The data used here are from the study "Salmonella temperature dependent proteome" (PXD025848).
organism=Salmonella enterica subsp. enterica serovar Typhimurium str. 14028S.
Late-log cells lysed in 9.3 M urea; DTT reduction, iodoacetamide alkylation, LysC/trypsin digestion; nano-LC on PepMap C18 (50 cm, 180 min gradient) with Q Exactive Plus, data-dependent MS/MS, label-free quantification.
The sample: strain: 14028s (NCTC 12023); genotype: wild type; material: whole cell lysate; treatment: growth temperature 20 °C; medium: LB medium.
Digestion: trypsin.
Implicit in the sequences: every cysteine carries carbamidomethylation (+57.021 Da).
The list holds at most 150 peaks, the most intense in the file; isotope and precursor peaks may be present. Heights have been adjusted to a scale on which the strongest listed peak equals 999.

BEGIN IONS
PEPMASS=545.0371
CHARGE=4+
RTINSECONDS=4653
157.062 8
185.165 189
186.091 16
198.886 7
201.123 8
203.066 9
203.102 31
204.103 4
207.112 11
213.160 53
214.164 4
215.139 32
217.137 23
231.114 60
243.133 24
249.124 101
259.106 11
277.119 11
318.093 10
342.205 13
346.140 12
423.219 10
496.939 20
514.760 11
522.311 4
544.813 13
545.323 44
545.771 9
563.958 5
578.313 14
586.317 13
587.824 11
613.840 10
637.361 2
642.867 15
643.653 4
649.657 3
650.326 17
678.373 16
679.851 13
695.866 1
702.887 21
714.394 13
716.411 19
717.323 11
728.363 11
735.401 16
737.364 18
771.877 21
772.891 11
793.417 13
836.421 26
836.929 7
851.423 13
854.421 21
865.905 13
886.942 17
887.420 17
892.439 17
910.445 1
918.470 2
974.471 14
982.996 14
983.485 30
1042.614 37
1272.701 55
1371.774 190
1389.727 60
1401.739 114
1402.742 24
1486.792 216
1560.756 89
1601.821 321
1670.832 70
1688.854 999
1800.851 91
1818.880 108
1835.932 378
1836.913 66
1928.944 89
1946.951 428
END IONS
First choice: VIEFSDDSIEARQREIAAK - 0.90
Modifications: none; Chemical formula: C93H153N27O33; Monoisotopic mass: 2176.1124 Da; Mass error: +3.2 ppm; Explained intensity: 73%; Backbone bonds with an ion: 8 of 18; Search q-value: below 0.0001; Neutral mass: 2176.119 Da
Matched peaks:
y15: 1688.854
y17-H2O: 1946.951
y16: 1835.932
y14: 1601.821
y13: 1486.792
y12: 1371.774
a2: 185.165
y16-NH3: 1818.880
internal EF-CO: 249.124
y15-H2O: 1670.832
b2: 213.160
y9: 1042.614
internal IE-CO: 215.139
y15-NH3^2: 836.421
internal IE: 243.133
y13-NH3^2: 735.401
y11^2: 642.867
y17^2: 982.996
y17-NH3^2: 974.471
b3: 342.205
internal EF: 277.119
internal EF-H2O: 259.106
internal SDD: 318.093
internal SD: 203.066
y2-NH3: 201.123
y15-NH3^2 M+1: 836.929
b2 M+1: 214.164
y16^2: 918.470